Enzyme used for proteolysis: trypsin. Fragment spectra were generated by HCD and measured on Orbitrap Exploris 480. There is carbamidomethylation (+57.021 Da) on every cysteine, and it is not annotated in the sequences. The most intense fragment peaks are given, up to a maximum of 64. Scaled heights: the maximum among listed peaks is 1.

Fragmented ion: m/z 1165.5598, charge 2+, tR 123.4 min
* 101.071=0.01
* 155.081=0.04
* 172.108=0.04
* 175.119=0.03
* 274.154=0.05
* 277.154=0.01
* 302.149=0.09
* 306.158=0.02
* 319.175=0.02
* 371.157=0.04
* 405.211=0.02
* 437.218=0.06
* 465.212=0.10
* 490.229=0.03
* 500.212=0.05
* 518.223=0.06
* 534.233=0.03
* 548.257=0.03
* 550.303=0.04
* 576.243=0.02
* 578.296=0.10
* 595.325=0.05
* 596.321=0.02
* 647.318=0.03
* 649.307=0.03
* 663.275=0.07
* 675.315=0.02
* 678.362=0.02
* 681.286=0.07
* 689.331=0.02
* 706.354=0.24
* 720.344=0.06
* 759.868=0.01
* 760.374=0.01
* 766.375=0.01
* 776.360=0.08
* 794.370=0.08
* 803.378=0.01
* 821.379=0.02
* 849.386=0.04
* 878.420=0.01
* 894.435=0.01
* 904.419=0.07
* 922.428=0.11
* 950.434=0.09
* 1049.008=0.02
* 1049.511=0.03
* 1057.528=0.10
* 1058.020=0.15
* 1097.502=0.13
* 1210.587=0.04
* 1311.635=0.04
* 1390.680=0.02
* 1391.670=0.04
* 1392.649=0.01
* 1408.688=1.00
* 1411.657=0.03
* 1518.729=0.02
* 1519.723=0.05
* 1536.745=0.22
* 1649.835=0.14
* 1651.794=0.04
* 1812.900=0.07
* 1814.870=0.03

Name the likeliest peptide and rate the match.
DTPGFYLQPTLFTEATNQMR, probability 99%

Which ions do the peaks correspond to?
101.071 is Imm-Q, 155.081 is int(PG), 175.119 is y1, 277.154 is int(YL), 302.149 is int(PGF), 306.158 is y2, 371.157 is b4, 405.211 is int(YLQ), 465.212 is int(PGFY), 490.229 is a5, 500.212 is b5-H2O, 518.223 is b5, 548.257 is y4, 578.296 is int(PGFYL), 647.318 is y11-H2O²⁺, 649.307 is y5, 663.275 is b6-H2O, 681.286 is b6, 706.354 is int(PGFYLQ), 720.344 is y6, 759.868 is y13-H2O²⁺, 760.374 is y13-H2O²⁺ 13C, 766.375 is a7, 776.360 is b7-H2O, 794.370 is b7, 849.386 is y7, 894.435 is a8, 904.419 is b8-H2O, 922.428 is b8, 950.434 is y8, 1049.008 is y18-NH3²⁺, 1049.511 is y18-NH3²⁺ 13C, 1057.528 is y18²⁺, 1058.020 is y18²⁺ 13C, 1097.502 is y9, 1210.587 is y10, 1311.635 is y11, 1390.680 is y12-H2O, 1391.670 is y12-NH3, 1408.688 is y12, 1518.729 is y13-H2O, 1519.723 is y13-NH3, 1536.745 is y13, 1649.835 is y14, 1812.900 is y15

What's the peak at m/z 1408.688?
The peak at m/z 1408.688 comes from y12, that is, the last 12 residues (PTLFTEATNQMR), charge 1+.

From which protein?
Aldehyde dehydrogenase (RL3613, Q1MD75, Rhizobium johnstonii), residues 355 to 374; the same sequence is also encoded elsewhere (other genes: 9).

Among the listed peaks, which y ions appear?
y1, y2, y4, y5, y6, y7, y8, y9, y10, y11, y12, y13, y14, y15 and y18.